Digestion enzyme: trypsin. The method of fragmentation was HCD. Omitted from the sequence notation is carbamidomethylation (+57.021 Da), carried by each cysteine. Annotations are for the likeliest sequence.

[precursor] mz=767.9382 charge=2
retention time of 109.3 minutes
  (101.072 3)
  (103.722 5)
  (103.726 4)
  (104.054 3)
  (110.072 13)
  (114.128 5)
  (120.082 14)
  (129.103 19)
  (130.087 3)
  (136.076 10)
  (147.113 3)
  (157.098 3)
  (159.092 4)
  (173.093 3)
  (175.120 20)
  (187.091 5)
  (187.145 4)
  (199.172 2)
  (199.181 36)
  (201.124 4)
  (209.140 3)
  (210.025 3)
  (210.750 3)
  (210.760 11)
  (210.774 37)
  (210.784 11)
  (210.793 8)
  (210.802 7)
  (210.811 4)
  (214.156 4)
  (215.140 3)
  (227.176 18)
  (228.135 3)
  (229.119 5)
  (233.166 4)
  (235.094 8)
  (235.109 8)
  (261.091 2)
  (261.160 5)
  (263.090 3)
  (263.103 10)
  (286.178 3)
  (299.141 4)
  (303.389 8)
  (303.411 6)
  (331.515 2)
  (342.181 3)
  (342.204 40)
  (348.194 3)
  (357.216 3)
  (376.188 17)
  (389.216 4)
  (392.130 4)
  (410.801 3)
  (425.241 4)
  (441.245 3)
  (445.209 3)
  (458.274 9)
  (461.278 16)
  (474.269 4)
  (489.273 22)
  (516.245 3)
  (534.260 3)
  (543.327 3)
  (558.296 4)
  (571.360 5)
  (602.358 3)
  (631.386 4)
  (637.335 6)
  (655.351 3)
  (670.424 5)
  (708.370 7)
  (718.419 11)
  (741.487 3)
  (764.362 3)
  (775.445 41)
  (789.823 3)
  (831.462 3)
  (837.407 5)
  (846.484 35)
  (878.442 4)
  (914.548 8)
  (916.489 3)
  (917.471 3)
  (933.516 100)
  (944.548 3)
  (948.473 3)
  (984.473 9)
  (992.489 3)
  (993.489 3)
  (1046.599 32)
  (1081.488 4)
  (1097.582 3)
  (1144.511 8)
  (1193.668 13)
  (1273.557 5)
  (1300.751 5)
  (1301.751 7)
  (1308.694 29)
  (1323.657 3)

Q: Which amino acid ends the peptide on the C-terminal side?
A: Arginine, i.e. R.

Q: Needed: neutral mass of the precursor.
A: 1533.862 Da, where the mass equals 2 times (m/z − 1.00728).

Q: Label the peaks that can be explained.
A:
y1 +R: 175.120
y5: 631.386
y6 +S: 718.419
y7 +G: 775.445
y8 +A: 846.484
y9 +S: 933.516
y10 +L: 1046.599
y11 +F: 1193.668
y12 +D: 1308.694
b2 +LI: 227.176
b3 +D: 342.204
b4 +F: 489.273
b5 +L: 602.358
y9-NH3: 916.489
a2: 199.181
a4: 461.278
int(LS): 201.124
int(NL): 228.135
int(ID): 229.119
int(FL-CO): 233.166
int(DF-CO): 235.109
int(FL): 261.160
int(DF): 263.103
int(FLS): 348.194
int(IDF): 376.188
immonium F: 120.082

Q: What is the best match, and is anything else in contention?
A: LIDFLSAGSTNLKR
P(correct): 0.99
Apparently also in the isolation window: MMECFEAYGLER, charge 2, m/z 768.32; its peaks: b2 263.090, b3 392.130, y4 474.269, y5 637.335, y6 708.370, y9 1144.511, y10 1273.557